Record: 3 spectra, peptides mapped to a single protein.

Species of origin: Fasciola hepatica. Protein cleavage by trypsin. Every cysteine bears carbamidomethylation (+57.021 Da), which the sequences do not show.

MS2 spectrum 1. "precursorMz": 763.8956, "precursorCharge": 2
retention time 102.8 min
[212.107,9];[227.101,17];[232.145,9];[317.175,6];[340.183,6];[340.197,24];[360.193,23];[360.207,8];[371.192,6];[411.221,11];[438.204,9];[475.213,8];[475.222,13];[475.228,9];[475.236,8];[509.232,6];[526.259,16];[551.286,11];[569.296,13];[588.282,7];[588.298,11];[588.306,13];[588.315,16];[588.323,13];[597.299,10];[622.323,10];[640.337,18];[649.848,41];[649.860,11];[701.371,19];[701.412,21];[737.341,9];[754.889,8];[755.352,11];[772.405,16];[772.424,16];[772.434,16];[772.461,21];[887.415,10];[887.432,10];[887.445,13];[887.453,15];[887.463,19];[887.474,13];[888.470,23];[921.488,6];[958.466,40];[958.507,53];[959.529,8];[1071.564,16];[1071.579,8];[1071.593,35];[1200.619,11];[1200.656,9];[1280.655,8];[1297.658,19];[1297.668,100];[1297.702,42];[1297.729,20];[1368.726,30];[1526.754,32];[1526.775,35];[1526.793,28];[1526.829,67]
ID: GTAPELADALLDQGR
Estimated probability: 0.99
Ions assigned:
212.107,b3-H2O
232.145,y2
360.193,y3
371.192,internal LADA
438.204,b5-H2O
475.228,y4
551.286,b6-H2O
569.296,b6
588.306,y5
622.323,b7-H2O
640.337,b7
737.341,b8-H2O
754.889,precursor-H2O²⁺
755.352,b8
772.434,y7
887.453,y8
958.507,y9
1071.579,y10
1200.619,y11
1280.655,y12-NH3
1297.668,y12
1368.726,y13
1526.775,precursor

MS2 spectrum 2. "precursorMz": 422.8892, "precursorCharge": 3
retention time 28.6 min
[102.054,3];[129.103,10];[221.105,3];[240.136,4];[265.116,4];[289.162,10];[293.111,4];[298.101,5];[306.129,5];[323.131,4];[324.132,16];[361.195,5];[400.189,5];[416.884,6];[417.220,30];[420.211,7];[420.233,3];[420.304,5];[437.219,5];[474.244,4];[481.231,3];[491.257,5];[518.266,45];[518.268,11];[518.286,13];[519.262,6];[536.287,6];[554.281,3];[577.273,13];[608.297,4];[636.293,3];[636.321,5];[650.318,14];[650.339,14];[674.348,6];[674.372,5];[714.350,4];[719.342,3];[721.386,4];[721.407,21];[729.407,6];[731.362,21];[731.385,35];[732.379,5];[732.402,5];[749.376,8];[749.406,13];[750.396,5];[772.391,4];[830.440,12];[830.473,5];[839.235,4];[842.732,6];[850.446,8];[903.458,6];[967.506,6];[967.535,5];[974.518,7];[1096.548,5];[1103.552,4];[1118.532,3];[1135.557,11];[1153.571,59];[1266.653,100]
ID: IGEHVGGVTQNR
Estimated probability: 0.99
Ions assigned:
102.054,immonium E
289.162,y2
324.132,internal GEH
400.189,y3-NH3
416.884,precursor-H2O³⁺
417.220,y3
437.219,b4
481.231,b10-NH3²⁺
518.268,y4
536.287,b5
650.318,b7
674.348,y6
714.350,y7-NH3
731.385,y7
749.406,b8
830.440,y8
850.446,b9
967.506,y9
1096.548,y10
1135.557,y11-H2O
1153.571,y11
1266.653,precursor

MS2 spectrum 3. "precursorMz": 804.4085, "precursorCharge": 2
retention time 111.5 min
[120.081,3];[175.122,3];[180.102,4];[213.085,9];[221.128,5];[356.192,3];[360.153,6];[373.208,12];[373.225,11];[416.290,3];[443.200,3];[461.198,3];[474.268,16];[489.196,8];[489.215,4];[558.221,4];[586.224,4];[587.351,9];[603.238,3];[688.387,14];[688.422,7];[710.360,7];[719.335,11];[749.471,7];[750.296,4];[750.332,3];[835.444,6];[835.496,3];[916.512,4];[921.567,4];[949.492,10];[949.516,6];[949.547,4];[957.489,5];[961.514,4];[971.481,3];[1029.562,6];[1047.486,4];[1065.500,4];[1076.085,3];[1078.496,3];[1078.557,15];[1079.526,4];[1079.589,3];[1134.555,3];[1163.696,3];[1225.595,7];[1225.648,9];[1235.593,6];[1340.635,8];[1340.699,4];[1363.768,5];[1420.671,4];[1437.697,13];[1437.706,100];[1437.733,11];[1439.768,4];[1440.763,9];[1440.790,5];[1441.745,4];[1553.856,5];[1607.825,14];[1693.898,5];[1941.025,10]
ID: AVPDFENFTLTPTR
Estimated probability: 0.99
Ions assigned:
120.081,immonium F
356.192,y3-NH3
360.153,internal PDF
373.225,y3
474.268,y4
489.196,internal PDFE
587.351,y5
603.238,internal PDFEN
688.387,y6
710.360,y12-H2O²⁺
949.516,y8
1078.557,y9
1134.555,b10
1235.593,b11
1340.635,y11
1420.671,y12-NH3
1437.697,y12

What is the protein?
Galectin domain-containing protein (D915_005908, A0A4E0R8X2).

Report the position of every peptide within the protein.
AVPDFENFTLTPTR (469-482), GTAPELADALLDQGR (521-535), IGEHVGGVTQNR (548-559).

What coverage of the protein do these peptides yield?
4% of the sequence (41 out of 1123 residues).